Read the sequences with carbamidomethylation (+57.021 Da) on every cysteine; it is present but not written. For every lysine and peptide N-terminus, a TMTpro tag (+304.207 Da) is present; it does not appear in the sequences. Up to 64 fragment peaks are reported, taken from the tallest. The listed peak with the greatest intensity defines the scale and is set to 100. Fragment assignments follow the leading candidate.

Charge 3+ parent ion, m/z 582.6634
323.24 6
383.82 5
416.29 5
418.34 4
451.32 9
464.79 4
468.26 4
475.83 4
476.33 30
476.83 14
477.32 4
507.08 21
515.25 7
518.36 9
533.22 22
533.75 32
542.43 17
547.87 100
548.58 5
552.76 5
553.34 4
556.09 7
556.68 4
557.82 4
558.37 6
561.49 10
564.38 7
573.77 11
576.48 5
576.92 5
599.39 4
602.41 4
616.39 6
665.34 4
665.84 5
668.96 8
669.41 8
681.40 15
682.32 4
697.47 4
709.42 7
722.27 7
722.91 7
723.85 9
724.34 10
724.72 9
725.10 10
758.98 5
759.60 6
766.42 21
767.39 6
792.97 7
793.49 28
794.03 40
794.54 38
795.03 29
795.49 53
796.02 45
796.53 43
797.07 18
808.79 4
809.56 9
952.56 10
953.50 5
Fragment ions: 416.29 -> y3 +IQR, 515.25 -> y4 +V, 709.42 -> y6 +GH, 766.42 -> y7 +G, 383.82 -> y7(2+), 952.56 -> y8 +W, 476.83 -> y8(2+), 533.75 -> y9(2+) +L, 518.36 -> b2 +NV, 681.40 -> b3 +Y, 794.54 -> b4 +L, 547.87 -> b7(2+) +WGG, 616.39 -> b8(2+) +H, 665.84 -> b9(2+) +V, 682.32 -> b3 iso1, 767.39 -> y7 iso1, 953.50 -> y8 iso1
Top candidate: NVYLWGGHVIQR 0.99
Chemical formula: C75[13C]7H125N21[15N]2O19; Matched intensity: 34%; Backbone bonds with an ion: 8 of 11; Observed mass: 1744.968 Da; Stretches of unproven order: N1-V2, I10-R12

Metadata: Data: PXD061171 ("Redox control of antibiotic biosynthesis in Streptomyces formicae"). Species of origin: Streptomyces formicae. Digest: trypsin. Run on Orbitrap Eclipse, fragmented with CID. Fragment m/z values are accurate only to about 0.5.